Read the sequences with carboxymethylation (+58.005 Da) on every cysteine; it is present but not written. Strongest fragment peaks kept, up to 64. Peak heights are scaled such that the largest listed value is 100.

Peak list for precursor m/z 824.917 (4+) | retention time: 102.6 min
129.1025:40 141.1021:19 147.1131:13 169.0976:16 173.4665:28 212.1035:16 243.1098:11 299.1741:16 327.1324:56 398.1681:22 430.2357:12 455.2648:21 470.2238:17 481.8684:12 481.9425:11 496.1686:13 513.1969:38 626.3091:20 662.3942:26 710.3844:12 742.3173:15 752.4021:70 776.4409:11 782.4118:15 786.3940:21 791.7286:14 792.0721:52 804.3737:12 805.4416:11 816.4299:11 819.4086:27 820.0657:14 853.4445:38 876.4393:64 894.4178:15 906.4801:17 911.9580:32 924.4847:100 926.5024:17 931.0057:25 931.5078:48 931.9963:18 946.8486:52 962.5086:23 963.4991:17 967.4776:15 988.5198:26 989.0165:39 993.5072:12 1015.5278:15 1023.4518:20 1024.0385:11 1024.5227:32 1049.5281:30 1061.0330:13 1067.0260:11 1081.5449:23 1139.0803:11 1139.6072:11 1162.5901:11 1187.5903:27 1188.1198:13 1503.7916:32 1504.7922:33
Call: APASKPETAAPNDAN(+0.98)GTAKPPFLSGENPFATVK
Posterior probability: 95%
Could also be: none in contention
Formula: C146H226N38O49
Residues whose order the peaks leave open: A1-P2, A3-K5, P6-T8, P11-N12, G16-A18, P20-F22, G25-E26, P28-V32
Peak annotations:
- b10, 924.48
- y14++, 752.40
- internal PND, 327.13
- y18++ isotope, 931.51
- y1-H2O, 129.10
- y19++ isotope, 989.02
- internal PNDAN(+0.98), 513.20
- b9, 853.44
- y14 isotope, 1504.79
- y14, 1503.79
- y10, 1049.53
- b25-H2O++, 1187.59
- y19++, 988.52
- y6, 662.39
- y18++, 931.01
- y21++, 1081.54
- y9, 962.51
- internal APND, 398.17
- b5, 455.26
- a2, 141.10
- b10-H2O, 906.48
- b2, 169.10
- b8, 782.41
- y20-NH3++, 1015.53
- y23+++, 791.73
- y1, 147.11
- y20++, 1024.04
- y11, 1162.59
- y15++, 816.43
- y7, 776.44

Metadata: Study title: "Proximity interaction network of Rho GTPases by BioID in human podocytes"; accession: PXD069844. The sample was obtained from Homo sapiens. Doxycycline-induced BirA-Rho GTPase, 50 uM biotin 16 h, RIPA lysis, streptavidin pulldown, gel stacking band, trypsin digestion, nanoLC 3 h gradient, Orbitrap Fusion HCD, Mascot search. Sample details: material: immortalized podocytes, streptavidin pulldown; treatment: BioID bait Rac1; genotype: wild type. Proteins were cut into peptides with trypsin. The data come from Orbitrap Fusion.